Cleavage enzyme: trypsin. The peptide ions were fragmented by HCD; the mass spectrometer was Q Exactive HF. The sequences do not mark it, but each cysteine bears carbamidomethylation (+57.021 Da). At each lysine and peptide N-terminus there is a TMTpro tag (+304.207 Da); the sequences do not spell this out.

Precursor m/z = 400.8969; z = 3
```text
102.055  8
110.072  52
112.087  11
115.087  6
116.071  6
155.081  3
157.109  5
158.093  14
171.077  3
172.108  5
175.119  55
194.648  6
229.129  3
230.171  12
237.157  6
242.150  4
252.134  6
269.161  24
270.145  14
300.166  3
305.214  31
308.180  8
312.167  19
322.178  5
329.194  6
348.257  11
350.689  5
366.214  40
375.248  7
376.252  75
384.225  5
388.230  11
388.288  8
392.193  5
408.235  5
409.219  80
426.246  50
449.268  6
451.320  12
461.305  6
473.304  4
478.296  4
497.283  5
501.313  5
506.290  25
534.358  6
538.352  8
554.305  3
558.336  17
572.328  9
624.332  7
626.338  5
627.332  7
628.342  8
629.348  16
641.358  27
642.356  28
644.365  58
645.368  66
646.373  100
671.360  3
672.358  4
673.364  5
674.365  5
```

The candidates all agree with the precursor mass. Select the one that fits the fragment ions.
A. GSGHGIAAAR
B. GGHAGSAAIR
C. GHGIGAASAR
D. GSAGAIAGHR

A, GSGHGIAAAR.

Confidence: secure
Ion assignments:
- 175.119: y1
- 388.230: y4
- 501.313: y5
- 558.336: y6
- 449.268: b2
- 506.290: b3
- 322.178: b4++
- 350.689: b5++
- 157.109: y1-H2O
- 158.093: y1-NH3
- 229.129: y2-NH3
- 300.166: y3-NH3
- 478.296: a3
- 110.072: immonium H
- 112.087: immonium R-NH3
- 305.214: intact tag